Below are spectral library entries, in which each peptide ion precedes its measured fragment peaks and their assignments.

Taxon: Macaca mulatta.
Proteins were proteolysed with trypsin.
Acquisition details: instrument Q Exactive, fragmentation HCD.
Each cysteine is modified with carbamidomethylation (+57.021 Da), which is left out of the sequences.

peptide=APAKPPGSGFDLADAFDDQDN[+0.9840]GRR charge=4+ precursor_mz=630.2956
101.071;0.05 "imm(Q)"
102.055;0.05
110.072;0.05
120.081;1.00 "imm(F)"
129.102;0.57
136.075;0.15
141.103;0.35 "a2"
147.113;0.07
157.133;0.31 "int. LA-CO"
159.076;0.06
169.097;0.33 "b2"
173.128;0.25
175.119;0.24 "y1"
185.128;0.18 "int. LA"
191.118;0.17 "int. AF-CO"
194.624;0.19 "y3++"
200.139;0.08 "int. AK"
201.123;0.23 "int. DL-CO"
215.139;0.15
219.113;0.06 "int. AF"
229.117;0.07 "int. DL"
240.135;0.07 "b3"
252.137;0.17 "y4++"
263.103;0.08 "int. FD"
297.193;0.16 "int. PAK"
300.156;0.19 "int. DLA"
334.140;0.06 "int. DAF"
373.681;0.16 "y6++"
387.165;0.29
388.242;0.26 "y3"
406.225;0.06
431.194;0.17 "y7++"
477.736;0.32
485.257;0.19 "y4-H2O"
488.708;0.07 "y8++"
500.253;0.06
503.267;0.15 "y4"
513.255;0.15 "b11++"
556.295;0.06
562.240;0.13 "y9++"
597.760;0.45 "y10++"
612.306;0.19
640.293;0.08
646.275;0.06 "y11-H2O++"
646.771;0.06 "y11-H2O++ isotope"
655.273;0.55 "y11++"
658.283;0.17
690.793;0.74 "y12++"
717.646;0.16 "y20+++"
717.983;0.30 "y20+++ isotope"
740.363;0.06
746.356;0.07 "y6"
747.341;0.24 "y13++"
747.832;0.16
759.367;0.06
763.408;0.08 "b9"
804.851;0.38 "y14++"
805.844;0.07
811.401;0.08
857.411;0.07
958.464;0.05
1025.503;0.14 "b11"
1073.493;0.13
1075.955;0.05
Estimated probability: 0.99